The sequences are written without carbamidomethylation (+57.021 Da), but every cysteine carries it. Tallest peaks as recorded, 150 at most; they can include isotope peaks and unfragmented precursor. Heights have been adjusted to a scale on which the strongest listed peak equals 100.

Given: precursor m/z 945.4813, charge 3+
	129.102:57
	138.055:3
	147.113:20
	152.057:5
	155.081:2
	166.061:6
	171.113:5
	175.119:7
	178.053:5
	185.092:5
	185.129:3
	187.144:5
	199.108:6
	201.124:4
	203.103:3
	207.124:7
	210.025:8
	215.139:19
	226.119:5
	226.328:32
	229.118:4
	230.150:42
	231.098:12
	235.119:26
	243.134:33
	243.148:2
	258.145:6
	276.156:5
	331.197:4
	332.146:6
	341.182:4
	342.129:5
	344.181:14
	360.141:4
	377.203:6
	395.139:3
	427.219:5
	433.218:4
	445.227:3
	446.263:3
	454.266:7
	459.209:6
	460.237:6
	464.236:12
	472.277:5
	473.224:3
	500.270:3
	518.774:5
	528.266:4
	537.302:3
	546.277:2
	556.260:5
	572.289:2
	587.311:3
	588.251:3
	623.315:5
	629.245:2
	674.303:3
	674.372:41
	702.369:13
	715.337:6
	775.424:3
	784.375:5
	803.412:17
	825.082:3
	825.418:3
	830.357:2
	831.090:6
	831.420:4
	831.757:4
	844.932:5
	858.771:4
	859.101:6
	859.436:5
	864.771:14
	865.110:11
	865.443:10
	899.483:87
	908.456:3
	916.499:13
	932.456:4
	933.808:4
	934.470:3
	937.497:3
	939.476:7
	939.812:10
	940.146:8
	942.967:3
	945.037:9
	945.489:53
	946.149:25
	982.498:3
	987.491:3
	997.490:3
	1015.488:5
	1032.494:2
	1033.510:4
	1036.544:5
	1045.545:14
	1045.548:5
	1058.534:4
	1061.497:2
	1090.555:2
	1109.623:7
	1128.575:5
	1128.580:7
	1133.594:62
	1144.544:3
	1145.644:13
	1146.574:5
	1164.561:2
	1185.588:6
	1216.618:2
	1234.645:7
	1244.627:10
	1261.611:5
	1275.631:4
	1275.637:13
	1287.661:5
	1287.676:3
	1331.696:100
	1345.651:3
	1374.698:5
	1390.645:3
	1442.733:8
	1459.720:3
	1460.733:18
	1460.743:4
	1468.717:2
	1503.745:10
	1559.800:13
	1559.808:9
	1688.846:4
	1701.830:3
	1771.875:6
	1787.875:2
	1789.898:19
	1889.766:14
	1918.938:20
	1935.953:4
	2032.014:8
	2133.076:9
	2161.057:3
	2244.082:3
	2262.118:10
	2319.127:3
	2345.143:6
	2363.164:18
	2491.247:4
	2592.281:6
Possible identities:
1. LETKTETIETEVEPTPHPQPLSTEK: very strong
Chemical formula: C123H200N30O46
Calculated mass: 2833.4233 Da
Cleavages seen: 21 of 24
Measured neutral mass: 2833.422 Da
Residues whose order the peaks leave open: L1-E2, P18-Q19, P20-L21
Peaks accounted for:
129.102,y1-H2O
147.113,y1
171.113,internal PT-CO
199.108,internal PT
201.124,internal LS
203.103,internal ET-CO
207.124,internal PH-CO
215.139,a2
226.119,internal PQ
229.118,internal EV
230.150,internal TK
231.098,internal ET
235.119,internal PH
243.134,b2
258.145,y2-H2O
276.156,y2
331.197,internal TKT
332.146,internal TET
342.129,internal ETE-H2O
344.181,b3
360.141,internal ETE
377.203,y3
427.219,internal VEPT
433.218,internal PTPH
445.227,internal TETI
454.266,b4-H2O
459.209,internal ETEV
460.237,internal ETKT
464.236,y4
472.277,b4
473.224,internal ETIE
518.774,y9++
528.266,internal PLSTE
674.372,y6
702.369,b6
775.424,a7
803.412,b7
831.090,y22+++
831.420,y22+++ isotope
831.757,y22+++ 2nd isotope
844.932,y15++
864.771,y23+++
865.110,y23+++ isotope
865.443,y23+++ 2nd isotope
899.483,y8
916.499,b8
939.476,prec-H2O+++
939.812,prec-H2O+++ isotope
940.146,prec-H2O+++ 2nd isotope
1036.544,y9
1045.545,b9
1058.534,y19-NH3++
1128.580,b10-H2O
1133.594,y10
1234.645,y11
1275.631,b11
1287.661,y23-H2O++
1331.696,y12
1374.698,b12
1442.733,y13-H2O
1460.743,y13
1503.745,b13
1559.808,y14
1688.846,y15
1701.830,b15
1771.875,y16-H2O
1789.898,y16
1918.938,y17
1935.953,b17
2032.014,y18
2133.076,y19
2161.057,b19
2262.118,y20
2345.143,y21-H2O
2363.164,y21
2491.247,y22
2592.281,y23

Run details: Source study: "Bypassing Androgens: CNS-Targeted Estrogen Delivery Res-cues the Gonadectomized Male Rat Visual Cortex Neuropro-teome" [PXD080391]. Sampled organism(s): Rattus norvegicus. The digest was prepared with trypsin. Mass spectrometer used: Orbitrap Exploris 480.